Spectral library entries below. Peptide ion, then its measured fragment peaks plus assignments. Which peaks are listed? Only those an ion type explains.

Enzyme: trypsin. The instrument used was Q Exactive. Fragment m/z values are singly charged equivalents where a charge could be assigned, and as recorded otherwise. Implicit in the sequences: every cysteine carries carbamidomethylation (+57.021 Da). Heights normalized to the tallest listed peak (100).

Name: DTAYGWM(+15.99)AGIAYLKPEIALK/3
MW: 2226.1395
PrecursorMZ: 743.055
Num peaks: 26
129.1020 30 y1-H2O
130.0860 12 y1-NH3
136.0754 71 imm. Y
147.1125 20 y1
159.0914 25 imm. W
189.0866 21 a2
199.0709 100 b2-H2O
207.1123 18 int. AY-CO
217.0813 17 b2
219.0789 9 int. M(+15.99)A
235.1067 13 int. AY
244.1093 7 int. GW
260.1956 8 y2
270.1076 74 b3-H2O
288.1188 19 b3
348.1909 8 int. IAY
411.2220 6 int. PEIA
670.4100 41 y6
798.5028 14 y7
1074.6549 9 y9
1145.6818 16 y10
1315.7969 8 y12
1386.8296 13 y13
1533.8518 11 y14
1712.9592 13 y16-CH4SO
1776.9697 9 y16
Posterior probability: 0.99

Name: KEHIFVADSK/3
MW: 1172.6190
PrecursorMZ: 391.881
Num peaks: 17
110.0713 67 imm. H
120.0805 70 imm. F
129.1020 100 y1-H2O
130.0860 61 y1-NH3
147.1124 86 y1
216.1337 9 y2-H2O
223.1551 10 int. HI-CO
234.1442 41 y2
251.1497 32 int. HI
258.1443 32 b2
378.1750 12 b3-NH3
395.2039 12 b3
420.2074 13 y4
508.2869 6 b4
519.2749 9 y5
627.3629 7 a5
655.3588 8 b5
Posterior probability: 0.99

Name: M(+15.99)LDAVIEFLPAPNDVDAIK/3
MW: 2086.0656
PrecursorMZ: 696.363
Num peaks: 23
102.0550 8 imm. E
104.0529 10 imm. M
120.0806 100 imm. F
129.1020 14 y1-H2O
130.0861 8 y1-NH3
141.1017 19 int. PA-CO
147.1121 16 y1
157.1332 5 int. AI-CO
169.0965 16 int. PA
185.1277 5 int. AI
197.1281 5 b2-CH4SO
212.1031 5 int. PN
261.1258 6 b2
286.1392 5 int. DAV
327.1298 9 int. PND
376.1531 6 b3
447.1911 13 b4
541.2215 5 int. PNDVD
546.2570 13 b5
659.3405 13 b6
788.3787 14 b7
871.4478 71 y8
1039.5369 46 y10
Posterior probability: 0.99

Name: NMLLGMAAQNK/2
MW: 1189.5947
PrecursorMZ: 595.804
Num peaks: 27
104.0526 15 imm. M
129.1017 27 y1-H2O
130.0858 8 y1-NH3
143.1175 15 int. LG-CO
147.1118 15 y1
171.1118 6 int. LG
200.1019 7 int. AQ
218.0946 99 a2
229.0631 13 b2-NH3
244.1284 9 y2-NH3
246.0896 100 b2
260.1050 13 int. GMA
261.1544 33 y2
331.1411 7 int. GMAA
331.1779 7 a3
341.1630 9 b3-H2O
342.1445 15 b3-NH3
359.1729 98 b3
371.2018 10 y3-H2O
372.1858 29 y3-NH3
389.2125 12 y3
460.2484 32 y4
531.2842 26 y5
662.3253 11 y6
719.3461 75 y7
832.4297 56 y8
945.5119 29 y9
Posterior probability: 0.99

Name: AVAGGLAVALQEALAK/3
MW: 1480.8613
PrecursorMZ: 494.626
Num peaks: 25
129.1021 27 y1-H2O
130.0860 17 y1-NH3
143.1176 100 a2
147.1126 25 y1
171.1125 44 b2
186.0866 10 int. AGG
218.1496 21 y2
228.1343 9 int. VAG
242.1494 21 b3
271.1761 20 a4
299.1706 19 b4
329.1453 11 int. QEA
331.2338 8 y3
402.2706 12 y4
413.2447 7 y8-H2O(2+)
469.2761 17 b6
512.3203 8 a7
531.3127 16 y5
540.3118 21 b7
639.3773 7 b8
642.3442 17 y6-NH3
659.3740 22 y6
772.4539 19 y7
843.4919 25 y8
942.5602 8 y9
Posterior probability: 0.99